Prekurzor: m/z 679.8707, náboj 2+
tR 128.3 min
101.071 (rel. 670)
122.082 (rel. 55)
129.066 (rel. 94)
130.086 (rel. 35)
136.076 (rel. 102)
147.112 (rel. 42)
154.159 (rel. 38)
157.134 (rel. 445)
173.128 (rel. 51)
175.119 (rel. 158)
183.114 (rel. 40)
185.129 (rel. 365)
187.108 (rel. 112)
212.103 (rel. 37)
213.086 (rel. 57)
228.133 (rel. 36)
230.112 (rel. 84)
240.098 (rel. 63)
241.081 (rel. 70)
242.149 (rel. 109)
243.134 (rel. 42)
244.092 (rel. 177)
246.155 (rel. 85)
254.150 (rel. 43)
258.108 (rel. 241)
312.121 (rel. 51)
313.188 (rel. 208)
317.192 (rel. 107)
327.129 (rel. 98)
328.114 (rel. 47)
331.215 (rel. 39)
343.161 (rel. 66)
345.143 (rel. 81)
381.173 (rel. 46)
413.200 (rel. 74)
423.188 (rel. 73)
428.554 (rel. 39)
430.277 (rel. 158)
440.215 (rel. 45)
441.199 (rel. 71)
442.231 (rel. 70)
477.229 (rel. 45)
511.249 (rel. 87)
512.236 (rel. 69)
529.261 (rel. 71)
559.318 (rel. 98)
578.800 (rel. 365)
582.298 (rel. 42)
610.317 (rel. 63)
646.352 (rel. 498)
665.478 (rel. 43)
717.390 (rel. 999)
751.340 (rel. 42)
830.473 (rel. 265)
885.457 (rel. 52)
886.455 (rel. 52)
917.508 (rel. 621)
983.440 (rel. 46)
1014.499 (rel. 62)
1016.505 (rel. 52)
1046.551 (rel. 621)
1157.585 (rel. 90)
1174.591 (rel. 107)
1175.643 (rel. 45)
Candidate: ALQESIASELAAR
Assignment confidence: 0.99
Modifications: none
Formula: C57H99N17O21
Mass error: +4.9 ppm
Matched intensity: 77%
Order not shown by the fragments: A1-L2
Labelled peaks:
imm Q	101.071
a2	157.134
y1	175.119
b2	185.129
internal-QE-CO	230.112
internal-QE-H2O	240.098
internal-LQ	242.149
internal-EL	243.134
y2	246.155
internal-QE	258.108
b3	313.188
y3	317.192
internal-QES-H2O	327.129
internal-QES	345.143
y4	430.277
b4	442.231
b5-H2O	511.249
b5-NH3	512.236
b5	529.261
y5	559.318
y11-H2O(2+)	578.800
y6	646.352
y7	717.390
y8	830.473
y9	917.508
y10	1046.551
y11-NH3	1157.585
y11	1174.591

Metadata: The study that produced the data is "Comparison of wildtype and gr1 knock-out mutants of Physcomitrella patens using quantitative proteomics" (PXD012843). Organism(s): Physcomitrium patens. The sample: material: protonema; treatment: low light; mixed genotypes: wild type background (plastid roGFP2 sensor line) and gr1 knockout. Digestion enzyme: trypsin. Acquisition details: instrument Q Exactive, fragmentation HCD.